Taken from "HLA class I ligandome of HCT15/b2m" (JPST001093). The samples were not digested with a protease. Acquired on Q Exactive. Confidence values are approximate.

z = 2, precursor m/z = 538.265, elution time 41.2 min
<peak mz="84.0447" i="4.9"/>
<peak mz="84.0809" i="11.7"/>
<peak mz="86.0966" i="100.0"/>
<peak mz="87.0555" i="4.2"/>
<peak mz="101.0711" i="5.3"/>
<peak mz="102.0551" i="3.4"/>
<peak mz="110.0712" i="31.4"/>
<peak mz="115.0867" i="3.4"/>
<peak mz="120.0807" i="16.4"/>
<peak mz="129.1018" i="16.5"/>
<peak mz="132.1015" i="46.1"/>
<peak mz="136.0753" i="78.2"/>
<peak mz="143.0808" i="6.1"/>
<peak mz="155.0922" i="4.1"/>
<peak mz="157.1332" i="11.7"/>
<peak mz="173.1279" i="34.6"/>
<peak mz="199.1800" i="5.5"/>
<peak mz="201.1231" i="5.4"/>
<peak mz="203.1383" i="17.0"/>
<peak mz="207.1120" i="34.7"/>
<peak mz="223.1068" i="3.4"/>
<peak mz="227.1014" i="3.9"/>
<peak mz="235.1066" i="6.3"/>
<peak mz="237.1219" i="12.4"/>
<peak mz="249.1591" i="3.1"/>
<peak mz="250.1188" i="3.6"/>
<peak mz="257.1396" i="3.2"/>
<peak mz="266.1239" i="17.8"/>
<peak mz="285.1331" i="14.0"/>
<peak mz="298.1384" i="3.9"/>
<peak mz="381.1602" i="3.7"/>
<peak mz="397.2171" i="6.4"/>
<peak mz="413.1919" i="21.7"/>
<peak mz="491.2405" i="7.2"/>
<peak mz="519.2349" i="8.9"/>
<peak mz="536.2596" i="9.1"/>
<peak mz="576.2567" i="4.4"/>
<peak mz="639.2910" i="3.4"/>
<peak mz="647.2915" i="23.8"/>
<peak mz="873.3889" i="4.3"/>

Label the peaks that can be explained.
ion	m/z
immonium E-H2O	84.0447
immonium L/I	86.0966
immonium Q	101.0711
immonium E	102.0551
immonium H	110.0712
immonium F	120.0807
y1	132.1015
immonium Y	136.0753
y2	203.1383
a2	207.1120
PE internal	227.1014
b2	235.1066
FH-CO internal	257.1396
HQ internal	266.1239
FH internal	285.1331
PEA internal	298.1384
FHQ internal	413.1919
a4	491.2405
b4	519.2349
YFHQ internal	576.2567
b5	647.2915
b7	873.3889

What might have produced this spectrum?
AYFHQPEAI
Confidence: very high, 99%

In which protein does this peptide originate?
Methylated-DNA--protein-cysteine methyltransferase (MGMT, P16455), residues 68 to 76.